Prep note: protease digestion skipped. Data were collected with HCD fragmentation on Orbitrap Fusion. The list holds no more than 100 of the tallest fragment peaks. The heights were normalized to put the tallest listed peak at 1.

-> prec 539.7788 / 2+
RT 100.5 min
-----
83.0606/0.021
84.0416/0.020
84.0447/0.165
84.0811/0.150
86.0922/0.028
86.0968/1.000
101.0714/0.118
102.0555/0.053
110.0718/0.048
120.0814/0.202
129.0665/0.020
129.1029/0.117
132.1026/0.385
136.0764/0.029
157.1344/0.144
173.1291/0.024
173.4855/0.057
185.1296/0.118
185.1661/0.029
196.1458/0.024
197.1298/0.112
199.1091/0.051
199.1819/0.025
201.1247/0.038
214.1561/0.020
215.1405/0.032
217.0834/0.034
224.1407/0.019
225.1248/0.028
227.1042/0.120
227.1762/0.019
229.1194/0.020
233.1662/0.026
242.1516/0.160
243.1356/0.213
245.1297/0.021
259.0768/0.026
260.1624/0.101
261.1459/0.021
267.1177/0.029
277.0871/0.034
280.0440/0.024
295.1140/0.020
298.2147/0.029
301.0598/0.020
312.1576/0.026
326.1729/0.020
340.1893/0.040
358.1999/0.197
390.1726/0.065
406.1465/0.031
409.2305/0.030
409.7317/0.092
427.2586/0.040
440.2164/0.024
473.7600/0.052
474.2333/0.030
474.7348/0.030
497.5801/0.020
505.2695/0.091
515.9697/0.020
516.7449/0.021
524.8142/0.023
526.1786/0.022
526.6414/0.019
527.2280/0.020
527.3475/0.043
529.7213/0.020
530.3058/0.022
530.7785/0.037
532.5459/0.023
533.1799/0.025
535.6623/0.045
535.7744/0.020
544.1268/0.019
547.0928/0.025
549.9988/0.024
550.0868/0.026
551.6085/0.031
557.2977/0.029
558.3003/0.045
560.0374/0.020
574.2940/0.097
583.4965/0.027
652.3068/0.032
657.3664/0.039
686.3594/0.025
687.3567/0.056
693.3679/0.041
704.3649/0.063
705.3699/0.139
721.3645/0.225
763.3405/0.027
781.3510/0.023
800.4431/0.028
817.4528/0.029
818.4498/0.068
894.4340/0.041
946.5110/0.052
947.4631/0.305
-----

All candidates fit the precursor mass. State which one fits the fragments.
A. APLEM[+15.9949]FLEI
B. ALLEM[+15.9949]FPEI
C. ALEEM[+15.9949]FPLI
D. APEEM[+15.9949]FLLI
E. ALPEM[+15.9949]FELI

Chosen: B (ALLEM[+15.9949]FPEI).

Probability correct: 99%
Fragment ions: 84.0447 immonium E-H2O; 86.0968 immonium L/I; 102.0555 immonium E; 120.0814 immonium F; 132.1026 y1; 157.1344 a2; 185.1296 b2; 199.1091 int PE-CO; 199.1819 int LL-CO; 227.1042 int PE; 227.1762 int LL; 243.1356 y2-H2O; 245.1297 int FP; 259.0768 int EM[+15.9949]-H2O; 261.1459 y2; 267.1177 int M[+15.9949]F-CO; 277.0871 int EM[+15.9949]; 295.1140 int M[+15.9949]F; 298.2147 b3; 340.1893 y3-H2O; 358.1999 y3; 390.1726 int LEM[+15.9949]; 427.2586 b4; 505.2695 y4; 530.7785 precursor-H2O^2; 574.2940 b5; 652.3068 y5; 657.3664 b6-CH4SO; 693.3679 a6; 721.3645 b6; 763.3405 y6-H2O; 781.3510 y6; 894.4340 y7; 947.4631 b8